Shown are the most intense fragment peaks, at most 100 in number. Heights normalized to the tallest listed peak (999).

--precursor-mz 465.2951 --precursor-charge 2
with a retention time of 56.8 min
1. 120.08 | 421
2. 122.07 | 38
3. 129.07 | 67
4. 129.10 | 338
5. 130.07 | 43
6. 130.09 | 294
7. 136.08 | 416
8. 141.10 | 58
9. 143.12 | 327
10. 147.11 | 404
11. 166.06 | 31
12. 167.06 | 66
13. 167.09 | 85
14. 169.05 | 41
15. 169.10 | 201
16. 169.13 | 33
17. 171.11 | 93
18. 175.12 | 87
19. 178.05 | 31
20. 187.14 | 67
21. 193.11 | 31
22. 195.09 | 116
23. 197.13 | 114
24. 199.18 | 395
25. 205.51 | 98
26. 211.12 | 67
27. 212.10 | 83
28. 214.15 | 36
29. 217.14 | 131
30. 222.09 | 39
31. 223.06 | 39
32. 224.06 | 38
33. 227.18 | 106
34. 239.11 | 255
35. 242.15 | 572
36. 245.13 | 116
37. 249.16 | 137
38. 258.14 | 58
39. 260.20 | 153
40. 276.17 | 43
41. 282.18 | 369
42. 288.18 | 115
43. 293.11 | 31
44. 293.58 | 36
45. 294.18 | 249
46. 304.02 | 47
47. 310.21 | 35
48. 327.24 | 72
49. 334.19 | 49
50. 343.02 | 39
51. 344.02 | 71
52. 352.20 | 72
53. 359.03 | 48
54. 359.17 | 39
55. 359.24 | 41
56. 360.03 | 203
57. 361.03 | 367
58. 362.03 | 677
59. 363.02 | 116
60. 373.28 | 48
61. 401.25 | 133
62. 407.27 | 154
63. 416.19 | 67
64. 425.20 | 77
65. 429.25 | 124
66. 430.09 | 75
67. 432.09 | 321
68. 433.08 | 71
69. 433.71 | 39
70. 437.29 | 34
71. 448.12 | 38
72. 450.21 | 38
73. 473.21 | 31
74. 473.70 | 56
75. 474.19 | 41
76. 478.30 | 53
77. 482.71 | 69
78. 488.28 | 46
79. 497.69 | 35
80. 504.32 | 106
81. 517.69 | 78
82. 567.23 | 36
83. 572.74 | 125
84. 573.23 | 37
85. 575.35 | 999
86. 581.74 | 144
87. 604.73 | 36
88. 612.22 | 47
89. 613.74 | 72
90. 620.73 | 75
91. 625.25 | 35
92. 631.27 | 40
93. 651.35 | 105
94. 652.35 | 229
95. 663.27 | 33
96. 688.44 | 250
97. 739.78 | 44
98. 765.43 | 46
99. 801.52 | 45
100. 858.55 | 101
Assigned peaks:
147.11	y1 +K
294.18	y2 +F
407.27	y3 +L
478.30	y4 +A
575.35	y5 +P
288.18	y5(2+)
688.44	y6 +L
801.52	y7 +L
858.55	y8 +G
129.07	b2 +AG
242.15	b3 +L
129.10	y1-18
130.09	y1-17
276.17	y2-18
214.15	a3
282.18	int(LPA)
429.25	int(PALF)
120.08	imm. F
Leading candidate: AGLLPALFK (confidence 0.99)
Molecular formula: C46H76N10O10; Precursor mass error: +1.1 ppm; Intensity explained: 37%; Backbone bonds with an ion: 8 of 8; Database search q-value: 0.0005; From protein: Growth/differentiation factor 9 (GDF9, O60383); Position in protein: 59-67; Taxon: Homo sapiens; Order not shown by the fragments: none

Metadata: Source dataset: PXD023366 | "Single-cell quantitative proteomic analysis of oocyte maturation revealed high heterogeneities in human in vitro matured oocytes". Sample origin: Homo sapiens. Conditions of this sample: material: oocyte (single cell); time: germinal vesicle stage; treatment: none (immature). The proteins underwent trypsin digestion. Measured on Q Exactive HF (HCD).